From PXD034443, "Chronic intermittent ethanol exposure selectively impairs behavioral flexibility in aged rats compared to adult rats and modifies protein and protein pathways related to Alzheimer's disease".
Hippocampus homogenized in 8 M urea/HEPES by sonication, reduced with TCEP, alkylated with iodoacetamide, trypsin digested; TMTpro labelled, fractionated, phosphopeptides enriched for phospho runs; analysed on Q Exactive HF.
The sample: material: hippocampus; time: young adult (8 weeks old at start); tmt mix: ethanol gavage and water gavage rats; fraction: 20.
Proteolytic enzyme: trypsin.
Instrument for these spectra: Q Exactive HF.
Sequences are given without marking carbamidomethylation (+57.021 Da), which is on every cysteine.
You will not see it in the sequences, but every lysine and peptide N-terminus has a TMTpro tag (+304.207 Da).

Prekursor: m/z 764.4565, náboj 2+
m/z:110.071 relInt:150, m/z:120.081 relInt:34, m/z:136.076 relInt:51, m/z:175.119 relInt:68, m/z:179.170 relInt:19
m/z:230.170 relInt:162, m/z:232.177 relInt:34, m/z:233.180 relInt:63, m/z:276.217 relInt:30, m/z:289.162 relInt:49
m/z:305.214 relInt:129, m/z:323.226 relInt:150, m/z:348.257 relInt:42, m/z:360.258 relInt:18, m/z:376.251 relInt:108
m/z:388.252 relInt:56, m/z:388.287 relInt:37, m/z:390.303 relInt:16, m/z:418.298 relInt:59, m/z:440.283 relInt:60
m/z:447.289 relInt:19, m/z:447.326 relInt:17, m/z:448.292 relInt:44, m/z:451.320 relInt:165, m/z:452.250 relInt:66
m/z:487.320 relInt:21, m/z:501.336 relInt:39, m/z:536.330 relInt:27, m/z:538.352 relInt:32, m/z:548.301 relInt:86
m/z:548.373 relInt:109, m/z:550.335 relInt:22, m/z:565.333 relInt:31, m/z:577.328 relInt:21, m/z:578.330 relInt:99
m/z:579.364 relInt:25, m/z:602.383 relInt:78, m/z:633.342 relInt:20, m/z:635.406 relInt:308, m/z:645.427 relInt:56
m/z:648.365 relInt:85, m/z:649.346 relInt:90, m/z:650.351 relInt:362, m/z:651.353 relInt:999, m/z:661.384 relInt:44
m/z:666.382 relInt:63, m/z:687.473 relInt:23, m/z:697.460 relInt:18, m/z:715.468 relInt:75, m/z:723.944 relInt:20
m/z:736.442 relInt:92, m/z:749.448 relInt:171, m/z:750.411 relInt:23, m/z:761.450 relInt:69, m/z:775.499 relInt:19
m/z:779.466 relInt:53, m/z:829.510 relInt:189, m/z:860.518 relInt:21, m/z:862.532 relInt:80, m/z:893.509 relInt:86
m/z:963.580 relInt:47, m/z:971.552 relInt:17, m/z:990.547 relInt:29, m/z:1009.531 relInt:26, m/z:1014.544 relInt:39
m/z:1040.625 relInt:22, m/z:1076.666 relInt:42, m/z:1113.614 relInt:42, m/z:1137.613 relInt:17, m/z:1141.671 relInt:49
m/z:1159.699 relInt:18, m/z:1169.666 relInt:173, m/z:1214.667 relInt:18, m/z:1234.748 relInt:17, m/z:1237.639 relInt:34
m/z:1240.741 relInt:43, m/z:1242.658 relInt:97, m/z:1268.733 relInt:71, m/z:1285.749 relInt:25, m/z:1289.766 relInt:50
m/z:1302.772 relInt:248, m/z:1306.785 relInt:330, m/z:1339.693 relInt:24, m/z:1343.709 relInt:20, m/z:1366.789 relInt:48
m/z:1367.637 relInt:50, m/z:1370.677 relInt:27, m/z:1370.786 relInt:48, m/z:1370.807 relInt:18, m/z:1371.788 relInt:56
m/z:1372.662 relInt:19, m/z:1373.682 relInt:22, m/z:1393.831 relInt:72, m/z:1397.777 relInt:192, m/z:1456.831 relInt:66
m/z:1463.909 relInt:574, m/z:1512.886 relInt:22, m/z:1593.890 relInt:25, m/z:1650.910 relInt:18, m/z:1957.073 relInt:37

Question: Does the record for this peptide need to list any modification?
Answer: Yes, it bears oxidation on M1.

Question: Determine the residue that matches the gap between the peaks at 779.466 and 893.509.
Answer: The difference is 114.043, which corresponds to asparagine (N), residue mass 114.043.

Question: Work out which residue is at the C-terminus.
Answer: K, lysine.

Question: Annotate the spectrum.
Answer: 305.214 intact tag; 451.320 y1; 452.250 b1; 501.336 b2-CH4SO; 538.352 y2; 565.333 b2; 602.383 b3-CH4SO; 635.406 y3; 648.365 b3-H2O; 666.382 b3; 715.468 b4-CH4SO; 749.448 y4; 761.450 b4-H2O; 779.466 b4; 829.510 b5-CH4SO; 862.532 y5; 893.509 b5; 963.580 y6; 1076.666 y7

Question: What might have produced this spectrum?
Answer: M[+15.9949]LTINPSK - very strong, 99%

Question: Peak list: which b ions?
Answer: b1, b2, b3, b4 and b5.

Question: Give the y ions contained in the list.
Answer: y1, y2, y3, y4, y5, y6 and y7.